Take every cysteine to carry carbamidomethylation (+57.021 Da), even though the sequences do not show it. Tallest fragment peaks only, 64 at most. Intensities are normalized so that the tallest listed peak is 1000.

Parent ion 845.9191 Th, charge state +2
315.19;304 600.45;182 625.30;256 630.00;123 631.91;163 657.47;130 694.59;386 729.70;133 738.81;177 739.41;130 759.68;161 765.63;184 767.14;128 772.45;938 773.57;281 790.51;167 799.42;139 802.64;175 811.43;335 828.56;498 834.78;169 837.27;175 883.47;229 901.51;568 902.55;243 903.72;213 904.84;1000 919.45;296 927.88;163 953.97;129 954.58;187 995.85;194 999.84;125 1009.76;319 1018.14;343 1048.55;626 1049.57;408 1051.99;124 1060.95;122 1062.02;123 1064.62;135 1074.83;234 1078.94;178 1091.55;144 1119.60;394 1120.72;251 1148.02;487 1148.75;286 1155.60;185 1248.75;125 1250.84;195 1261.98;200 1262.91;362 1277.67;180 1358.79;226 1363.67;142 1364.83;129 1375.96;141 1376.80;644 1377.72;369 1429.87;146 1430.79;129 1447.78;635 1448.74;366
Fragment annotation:
m/z 315.19: y3
m/z 600.45: y5
m/z 657.47: y6
m/z 772.45: y7
m/z 901.51: y8
m/z 1048.55: y9
m/z 1119.60: y10
m/z 1248.75: y11
m/z 1363.67: y12
m/z 738.81: y13^2
m/z 790.51: b7
m/z 919.45: b8
m/z 1091.55: b10
m/z 1277.67: b11
m/z 1376.80: b12
m/z 1447.78: b13
m/z 883.47: y8-H2O
m/z 625.30: b6-H2O
m/z 773.57: y7+i
m/z 902.55: y8+i
m/z 1049.57: y9+i
m/z 1120.72: y10+i
m/z 1364.83: y12+i
m/z 1377.72: b12+i
m/z 1448.74: b13+i
Likeliest peptide: TIIDEAFEN(+0.98)GWVAPK
Est. probability: 99%
Modifications: deamidation on N9 | Elemental formula: C78H115N17O25 | Theoretical neutral mass: 1689.8250 Da | Matched intensity: 48% | Bond coverage: 12 of 14 | Source protein: Glutamate synthase, small subunit (gltD, A0A0H3K6D0) | Position in protein: 131-145 | Taxon: Staphylococcus aureus | Observed mass: 1689.824 Da | Order not fixed by the main ion series: T1-I2, P14-K15

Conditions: The sample was obtained from Staphylococcus aureus subsp. aureus str. Newman. Proteins were digested with trypsin. How were the ions fragmented? By CID. Fragment m/z values are accurate only to about 0.5.